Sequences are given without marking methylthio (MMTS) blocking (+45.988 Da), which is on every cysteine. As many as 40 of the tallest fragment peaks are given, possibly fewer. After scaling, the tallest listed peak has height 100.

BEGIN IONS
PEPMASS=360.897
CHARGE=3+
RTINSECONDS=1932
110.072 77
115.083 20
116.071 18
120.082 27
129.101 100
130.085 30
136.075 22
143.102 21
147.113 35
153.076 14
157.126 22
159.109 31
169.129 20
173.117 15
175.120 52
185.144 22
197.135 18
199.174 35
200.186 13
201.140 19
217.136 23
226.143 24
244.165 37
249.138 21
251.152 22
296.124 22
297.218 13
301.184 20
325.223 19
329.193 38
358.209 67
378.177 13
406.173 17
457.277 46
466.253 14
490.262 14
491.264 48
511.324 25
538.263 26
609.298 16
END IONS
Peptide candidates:
1. SVKPVIVGGPK (99%)
Mods: none | Bond coverage: 6 of 10
Peak identities: 129.101 = y1-H2O, 130.085 = y1-NH3, 147.113 = y1, 244.165 = y2, 301.184 = y3, 325.223 = internal VKP, 358.209 = y4, 457.277 = y5, 511.324 = b5

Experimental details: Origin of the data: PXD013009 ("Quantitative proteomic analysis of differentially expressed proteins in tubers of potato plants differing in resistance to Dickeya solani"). Sample species: Solanum tuberosum. The sample: material: tuber tissue. The protein sample was treated with trypsin for digestion. Instrument of acquisition: Q Exactive.